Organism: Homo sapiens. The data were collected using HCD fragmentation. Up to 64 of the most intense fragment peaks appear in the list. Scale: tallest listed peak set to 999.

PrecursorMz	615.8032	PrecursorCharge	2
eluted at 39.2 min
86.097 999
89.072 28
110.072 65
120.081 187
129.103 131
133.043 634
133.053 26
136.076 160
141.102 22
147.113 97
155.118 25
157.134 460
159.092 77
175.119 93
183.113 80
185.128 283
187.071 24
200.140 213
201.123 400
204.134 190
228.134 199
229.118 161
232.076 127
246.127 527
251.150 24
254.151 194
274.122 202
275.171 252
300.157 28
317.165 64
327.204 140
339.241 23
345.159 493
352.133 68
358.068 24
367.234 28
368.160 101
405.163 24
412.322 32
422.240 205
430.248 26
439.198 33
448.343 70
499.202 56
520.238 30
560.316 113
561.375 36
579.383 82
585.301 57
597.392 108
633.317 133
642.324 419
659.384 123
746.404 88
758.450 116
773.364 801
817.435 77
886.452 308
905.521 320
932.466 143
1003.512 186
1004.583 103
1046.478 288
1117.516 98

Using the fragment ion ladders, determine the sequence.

Taking the precursor at m/z 615.8032 with its charge of 2+, we get a neutral mass of 1229.592 Da.

Take water plus a proton (19.018) as the start and read the y series from the C-terminus:
y1 147.113: +128.095 = K
y2 204.134: +57.021 = G
y3 275.171: +71.037 = A
y4 422.240: +147.069 = F
y5 585.301: +163.061 = Y
y6 642.324: +57.023 = G
y7 773.364: +131.040 = M
y8 886.452: +113.088 = L/I
y9 1046.478: +160.026 = C(+57.02)
y10 1117.516: +71.038 = A
From: last y ion; to: whole peptide (MH+); difference: 113.08 = L/I

We read the b series from the N-terminus, starting from a proton (1.007):
b2 185.128: +184.121 = possibly A + L/I
b3 345.159: +160.031 = C(+57.02)

It matches LAC[+57.0215]IMGYFAGK, which is 1229.594 Da by calculation. The steps do not tell L from I, so the letters chosen there are not shown by the ladders.

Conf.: near certain
Marked peaks:
immonium L/I 86.10
y7 773.36
immonium C(cam) 133.04
int. C[+57.0215]I-CO 246.13
b3 345.16
a2 157.13
y6 642.32
y8 886.45
y9 1046.48
b2 185.13
y3 275.17
y4 422.24
int. C[+57.0215]I 274.12
y2 204.13
immonium F 120.08
immonium Y 136.08
y1-H2O 129.10
int. AC[+57.0215] 232.08
int. GYF 368.16
y10 1117.52
y1 147.11
int. MGY 352.13
a3 317.17
y5 585.30
int. MGYF 499.20
int. GYFA 439.20
int. C[+57.0215]IM 405.16
Probable second peptide in the scan: DLADALLDTER/2 at m/z 616.31, with y1 175.12, b2 229.12, b3 300.16, y4 520.24, y5 633.32, y6 746.40, y7 817.44, y8 932.47, y9 1003.51